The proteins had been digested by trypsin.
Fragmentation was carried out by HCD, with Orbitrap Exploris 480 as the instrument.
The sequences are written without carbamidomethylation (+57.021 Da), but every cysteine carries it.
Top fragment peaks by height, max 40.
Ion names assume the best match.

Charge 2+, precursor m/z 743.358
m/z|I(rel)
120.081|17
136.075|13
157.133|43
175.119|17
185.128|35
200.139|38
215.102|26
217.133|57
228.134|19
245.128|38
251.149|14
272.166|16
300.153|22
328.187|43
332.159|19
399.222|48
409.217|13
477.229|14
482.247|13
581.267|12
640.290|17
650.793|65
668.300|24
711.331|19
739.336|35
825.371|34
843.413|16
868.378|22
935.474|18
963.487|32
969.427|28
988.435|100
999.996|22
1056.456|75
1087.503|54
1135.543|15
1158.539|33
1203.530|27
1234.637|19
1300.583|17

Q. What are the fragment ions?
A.
y4+: 477.229
y5+ +Y: 640.290
y6+ +A: 711.331
y7+ +N: 825.371
y8+ +Y: 988.435
y9+ +V: 1087.503
y10+ +A: 1158.539
b2+ +VD: 215.102
b3+ +L: 328.187
b4+ +A: 399.222
int. DLA: 300.153
imm(Y): 136.075

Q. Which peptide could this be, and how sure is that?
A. VDLAVYNAYNDTK
Probability correct: 90%
Probably co-isolated: LAPFSTEASGDSFR, charge 2, m/z 742.85; its peaks: y1+ 175.119, b2+ 185.128, y3+ 409.217, y5+ 581.267, y6+ 668.300, y7+ 739.336, y8+ 868.378, y9+ 969.427, y10+ 1056.456, y11+ 1203.530, y12+ 1300.583